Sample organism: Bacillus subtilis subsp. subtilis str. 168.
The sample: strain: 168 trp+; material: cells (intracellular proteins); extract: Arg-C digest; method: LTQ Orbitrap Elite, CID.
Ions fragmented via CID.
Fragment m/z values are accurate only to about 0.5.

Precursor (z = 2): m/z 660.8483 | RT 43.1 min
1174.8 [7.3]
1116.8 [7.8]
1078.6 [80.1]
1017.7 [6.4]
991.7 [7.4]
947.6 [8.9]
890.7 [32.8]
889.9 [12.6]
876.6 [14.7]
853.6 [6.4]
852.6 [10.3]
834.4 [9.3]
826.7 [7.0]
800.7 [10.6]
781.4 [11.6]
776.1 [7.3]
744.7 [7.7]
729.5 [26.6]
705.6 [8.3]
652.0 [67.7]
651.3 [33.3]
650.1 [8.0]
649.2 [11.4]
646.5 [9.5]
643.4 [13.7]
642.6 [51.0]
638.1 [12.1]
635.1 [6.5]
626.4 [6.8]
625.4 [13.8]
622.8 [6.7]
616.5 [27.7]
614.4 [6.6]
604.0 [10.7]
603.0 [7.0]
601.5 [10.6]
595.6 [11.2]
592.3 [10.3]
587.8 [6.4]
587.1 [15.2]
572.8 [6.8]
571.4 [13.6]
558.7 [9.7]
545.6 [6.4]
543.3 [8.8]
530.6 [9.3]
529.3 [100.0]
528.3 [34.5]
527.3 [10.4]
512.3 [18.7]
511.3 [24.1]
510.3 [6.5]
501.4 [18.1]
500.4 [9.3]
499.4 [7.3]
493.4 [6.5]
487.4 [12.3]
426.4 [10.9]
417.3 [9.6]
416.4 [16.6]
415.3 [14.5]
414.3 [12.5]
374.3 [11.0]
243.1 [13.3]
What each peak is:
mz,ion
374.3,y3 +VQK
487.4,y4 +I
616.5,y5 +E
729.5,y6 +I
876.6,y7 +F
991.7,y8 +D
1078.6,y9 +S
243.1,b2 +IE
592.3,b5 +SDF
834.4,b7 +IE
947.6,b8 +I
1174.8,b10 +VQ
652.0,parent-H2O^2
Matches:
#1 IESDFIEIVQK (confidence 0.90)
Formula: C60H97N13O20; Monoisotopic mass: 1319.6973 Da; Share of listed intensity explained: 29%; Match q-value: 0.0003; Organism: Bacillus subtilis; Peptide ends: one end was not made by the enzyme; Stretches of unproven order: I1-E2, V9-Q10